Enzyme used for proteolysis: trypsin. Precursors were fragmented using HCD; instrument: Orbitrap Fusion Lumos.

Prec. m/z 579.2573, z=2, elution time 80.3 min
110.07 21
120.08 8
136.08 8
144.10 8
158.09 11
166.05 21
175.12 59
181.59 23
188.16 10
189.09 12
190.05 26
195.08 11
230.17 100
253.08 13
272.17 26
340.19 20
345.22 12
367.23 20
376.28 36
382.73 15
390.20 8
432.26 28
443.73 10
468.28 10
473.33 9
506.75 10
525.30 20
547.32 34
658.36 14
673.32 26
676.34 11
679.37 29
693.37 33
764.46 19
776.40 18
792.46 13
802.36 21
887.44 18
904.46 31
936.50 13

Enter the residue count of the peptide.
9 residues.

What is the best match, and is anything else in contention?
{"(ac)-M(ox)QM(ox)NFSGLR": 0.99}

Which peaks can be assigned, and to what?
120.08 -> imm. F, 158.09 -> y_1-NH3, 175.12 -> y_1, 190.05 -> b_1, 345.22 -> y_3, 432.26 -> y_4, 676.34 -> y_6-NH3, 693.37 -> y_6, 776.40 -> y_7-CH4SO, 904.46 -> y_8-CH4SO

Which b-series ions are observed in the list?
b1.

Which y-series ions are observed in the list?
y1, y3, y4 and y6.

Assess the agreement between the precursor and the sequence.
Error -0.4 ppm vs. calculated m/z 579.2575.

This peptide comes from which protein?
Carbonyl reductase [NADPH] 2 (CBR2, Q29529), residues 1 to 9 (other genes whose proteins hold it: 4).